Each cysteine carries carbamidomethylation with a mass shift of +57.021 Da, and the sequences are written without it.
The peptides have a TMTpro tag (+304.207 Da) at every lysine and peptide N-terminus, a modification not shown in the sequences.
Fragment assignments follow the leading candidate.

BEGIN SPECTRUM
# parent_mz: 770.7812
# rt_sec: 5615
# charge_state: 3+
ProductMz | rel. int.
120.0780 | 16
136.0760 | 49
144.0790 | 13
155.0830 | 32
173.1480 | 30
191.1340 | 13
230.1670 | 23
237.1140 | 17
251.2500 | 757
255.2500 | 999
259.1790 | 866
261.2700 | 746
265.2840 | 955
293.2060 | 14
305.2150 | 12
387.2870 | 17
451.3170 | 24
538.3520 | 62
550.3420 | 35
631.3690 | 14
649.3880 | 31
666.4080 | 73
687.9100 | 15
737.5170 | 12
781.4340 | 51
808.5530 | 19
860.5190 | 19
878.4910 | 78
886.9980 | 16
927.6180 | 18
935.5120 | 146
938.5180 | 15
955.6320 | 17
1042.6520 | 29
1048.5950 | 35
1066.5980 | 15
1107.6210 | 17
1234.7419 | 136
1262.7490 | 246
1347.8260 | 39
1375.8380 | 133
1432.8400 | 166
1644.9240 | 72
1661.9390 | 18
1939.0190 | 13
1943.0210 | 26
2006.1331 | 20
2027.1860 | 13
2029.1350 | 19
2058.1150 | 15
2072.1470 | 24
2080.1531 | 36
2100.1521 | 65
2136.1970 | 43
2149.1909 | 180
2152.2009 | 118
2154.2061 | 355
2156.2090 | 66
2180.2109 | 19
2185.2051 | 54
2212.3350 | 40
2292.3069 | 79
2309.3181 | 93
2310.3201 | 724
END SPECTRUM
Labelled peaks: Imm-F 120.0780, Imm-Y 136.0760, tag ion 305.2150, y1 451.3170, y2 538.3520, b5 2+ 550.3420, y3-NH3 649.3880, y3 666.4080, b1 737.5170, y4 781.4340, b2 808.5530, y5 878.4910, b11 2+ 886.9980, a3 927.6180, y6 935.5120, b3 955.6320, b4 1042.6520, y7 1048.5950, a6 1234.7419, b6 1262.7490, a7 1347.8260, b7 1375.8380, b8 1432.8400, b10 1644.9240, prec 2310.3201
Call: KAFSGYLGPDQSK - 99%
Mass error: +0.7 ppm | Intensity explained: 28% | Bonds covered: 12 of 12 | Measured neutral mass: 2309.322 Da | Residues whose order the peaks leave open: none

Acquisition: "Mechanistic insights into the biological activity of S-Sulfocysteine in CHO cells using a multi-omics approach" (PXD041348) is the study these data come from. The sample material stems from Cricetulus griseus. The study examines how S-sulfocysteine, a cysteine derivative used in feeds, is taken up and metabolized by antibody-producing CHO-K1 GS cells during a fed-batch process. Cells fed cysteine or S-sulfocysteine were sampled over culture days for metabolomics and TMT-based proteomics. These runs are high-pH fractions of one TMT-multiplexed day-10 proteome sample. Experimental condition: run type: fraction series; strain: CHO-K1 GS; material: cells; extract: tryptic peptides, high pH reversed-phase fraction; fraction: fraction 4. The proteins had been digested by trypsin. Run on timsTOF Pro.